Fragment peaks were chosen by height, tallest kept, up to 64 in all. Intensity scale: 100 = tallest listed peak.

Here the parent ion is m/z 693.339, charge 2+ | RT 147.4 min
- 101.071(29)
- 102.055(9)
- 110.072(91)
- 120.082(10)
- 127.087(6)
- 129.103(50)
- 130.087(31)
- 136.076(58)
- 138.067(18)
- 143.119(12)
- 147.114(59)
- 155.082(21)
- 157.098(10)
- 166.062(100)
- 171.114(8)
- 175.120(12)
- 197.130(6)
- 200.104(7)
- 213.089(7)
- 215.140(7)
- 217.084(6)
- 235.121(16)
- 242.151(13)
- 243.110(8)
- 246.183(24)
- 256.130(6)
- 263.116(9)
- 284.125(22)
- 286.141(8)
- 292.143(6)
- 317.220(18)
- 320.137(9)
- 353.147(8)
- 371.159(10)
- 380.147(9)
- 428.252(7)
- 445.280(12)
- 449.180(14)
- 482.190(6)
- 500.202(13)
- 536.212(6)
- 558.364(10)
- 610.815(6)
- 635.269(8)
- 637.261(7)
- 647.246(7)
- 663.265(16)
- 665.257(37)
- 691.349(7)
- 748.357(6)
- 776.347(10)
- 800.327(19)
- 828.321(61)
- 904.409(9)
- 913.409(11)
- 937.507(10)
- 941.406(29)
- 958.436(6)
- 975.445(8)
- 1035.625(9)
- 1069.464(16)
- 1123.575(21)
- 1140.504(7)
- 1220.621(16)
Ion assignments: y1 147.11, y2 246.18, y3 317.22, b2 235.12, b3 292.14, b5 536.21, b10 1069.46, b11 1140.50, y1-H2O 129.10, y1-NH3 130.09, y4-H2O 428.25, int AGL 242.15, int PGE 284.13, E immonium 102.06, H immonium 110.07, Y immonium 136.08
Peptide call: HPGEDAGLYEAVK
Est. probability: 99%
Modified residues: none | Share of listed intensity explained: 39% | Observed mass: 1384.663 Da | Termini: one end was not made by the enzyme

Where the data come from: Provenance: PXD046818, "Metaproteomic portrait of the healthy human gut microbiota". Sample conditions: organism: human gut metagenome; material: feces; clinical group: healthy. Proteins were subjected to digestion with trypsin. Spectra were acquired by HCD fragmentation; the instrument was orbitrap.